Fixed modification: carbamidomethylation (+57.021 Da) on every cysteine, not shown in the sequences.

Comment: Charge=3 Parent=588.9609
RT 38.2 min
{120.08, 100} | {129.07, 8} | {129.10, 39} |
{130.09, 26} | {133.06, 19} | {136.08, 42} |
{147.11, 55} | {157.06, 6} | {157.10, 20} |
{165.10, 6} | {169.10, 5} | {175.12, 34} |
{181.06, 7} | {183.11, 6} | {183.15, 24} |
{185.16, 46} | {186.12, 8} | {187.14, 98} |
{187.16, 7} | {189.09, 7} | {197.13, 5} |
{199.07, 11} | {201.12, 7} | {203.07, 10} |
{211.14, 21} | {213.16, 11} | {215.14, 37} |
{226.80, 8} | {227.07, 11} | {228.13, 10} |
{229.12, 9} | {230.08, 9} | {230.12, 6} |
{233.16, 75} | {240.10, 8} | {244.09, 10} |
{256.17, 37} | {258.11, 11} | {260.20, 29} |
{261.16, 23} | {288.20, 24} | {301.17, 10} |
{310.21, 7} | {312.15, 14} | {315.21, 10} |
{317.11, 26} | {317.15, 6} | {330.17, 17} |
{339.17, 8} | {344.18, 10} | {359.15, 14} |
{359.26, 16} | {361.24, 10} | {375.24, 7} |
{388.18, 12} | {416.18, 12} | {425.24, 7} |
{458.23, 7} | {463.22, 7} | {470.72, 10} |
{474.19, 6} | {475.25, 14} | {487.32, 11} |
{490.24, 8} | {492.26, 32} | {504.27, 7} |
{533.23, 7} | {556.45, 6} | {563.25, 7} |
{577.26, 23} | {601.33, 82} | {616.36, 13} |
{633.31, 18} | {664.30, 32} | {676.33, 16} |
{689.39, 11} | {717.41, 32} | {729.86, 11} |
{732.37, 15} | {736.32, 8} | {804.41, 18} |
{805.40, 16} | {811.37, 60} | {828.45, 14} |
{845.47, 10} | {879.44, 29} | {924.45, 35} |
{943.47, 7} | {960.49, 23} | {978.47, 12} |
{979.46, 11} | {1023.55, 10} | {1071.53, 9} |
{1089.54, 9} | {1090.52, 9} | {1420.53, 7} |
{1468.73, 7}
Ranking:
#1 FISDNVEDQTEQVLK - confident, 99%
Precursor mass error: +1.8 ppm | Explained intensity: 33% | Cleavages seen: 12 of 14 | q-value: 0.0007 | Observed mass: 1763.861 Da
Assignments: 120.08 is immonium F; 233.16 is a(2); 147.11 is y(1); 129.10 is y(1)-H2O; 717.41 is y(6); 260.20 is y(2); 130.09 is y(1)-NH3; 317.11 is internal SDN; 261.16 is b(2); 577.26 is b(5); 960.49 is y(8); 676.33 is b(6); 359.26 is y(3); 828.45 is y(7)-NH3; 359.15 is internal QTE; 616.36 is y(5); 416.18 is internal SDNV; 487.32 is y(4); 845.47 is y(7); 1071.53 is y(9)-H2O; 1089.54 is y(9); 458.23 is internal TEQV; 943.47 is y(8)-NH3; 463.22 is b(4)

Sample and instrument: This sample is of Olea europaea subsp. europaea origin. Sample details: strain: cultivar Galega vulgar, embryogenic line; material: conditioned culture medium (secretome). Protease: trypsin. Run on Orbitrap Exploris 240.